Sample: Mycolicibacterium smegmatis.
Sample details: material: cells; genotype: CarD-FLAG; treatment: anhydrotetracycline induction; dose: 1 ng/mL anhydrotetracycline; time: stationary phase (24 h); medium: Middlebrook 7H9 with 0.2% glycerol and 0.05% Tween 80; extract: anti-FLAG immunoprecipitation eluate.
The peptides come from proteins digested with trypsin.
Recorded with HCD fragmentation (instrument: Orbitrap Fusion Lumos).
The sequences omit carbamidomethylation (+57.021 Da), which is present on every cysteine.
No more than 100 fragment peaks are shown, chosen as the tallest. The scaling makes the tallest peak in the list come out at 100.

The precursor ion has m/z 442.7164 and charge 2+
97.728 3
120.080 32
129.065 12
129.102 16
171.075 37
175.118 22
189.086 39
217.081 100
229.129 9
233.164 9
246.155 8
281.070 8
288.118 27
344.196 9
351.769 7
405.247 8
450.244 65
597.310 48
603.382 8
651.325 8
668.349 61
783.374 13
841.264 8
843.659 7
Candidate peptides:
1) TDAFGFAR (0.99)
Modifications: none; Monoisotopic mass: 883.4188 Da; Error: -0.6 ppm; Intensity explained: 76%; Species: Mycolicibacterium smegmatis
What each peak is: [(175.12, "y1"), (246.16, "y2"), (450.24, "y4"), (597.31, "y5"), (668.35, "y6"), (783.37, "y7"), (217.08, "b2"), (288.12, "b3"), (229.13, "y2-NH3"), (651.33, "y6-NH3"), (189.09, "a2"), (120.08, "imm. F")]